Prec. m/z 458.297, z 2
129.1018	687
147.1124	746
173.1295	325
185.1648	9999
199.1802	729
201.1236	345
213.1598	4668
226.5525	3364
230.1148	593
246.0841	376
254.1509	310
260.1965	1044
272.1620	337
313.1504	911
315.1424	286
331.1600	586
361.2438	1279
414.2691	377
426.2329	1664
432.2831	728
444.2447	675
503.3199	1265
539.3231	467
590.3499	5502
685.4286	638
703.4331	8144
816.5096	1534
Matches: {"VLISAATLK": "99%"}
Mods: none
Elemental formula: C42H78N10O12
Calculated monoisotopic mass: 914.5801 Da
Matched intensity: 82%
Measured neutral mass: 914.579 Da
Labelled peaks: y1-H2O = 129.1018, y1 = 147.1124, internal IS-CO = 173.1295, a2 = 185.1648, internal IS = 201.1236, b2 = 213.1598, internal SAA = 230.1148, internal ISA-H2O = 254.1509, y2 = 260.1965, internal ISA = 272.1620, internal SAAT = 331.1600, y3 = 361.2438, y4-H2O = 414.2691, y4 = 432.2831, y5 = 503.3199, y6 = 590.3499, y7-H2O = 685.4286, y7 = 703.4331, y8 = 816.5096

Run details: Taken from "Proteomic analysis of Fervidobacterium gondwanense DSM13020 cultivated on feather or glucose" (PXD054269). The biological source of the sample is Fervidobacterium gondwanense DSM 13020. Sample details: strain: DSM 13020; genome: CP126501. Digest: trypsin. Instrument | Orbitrap Exploris 480.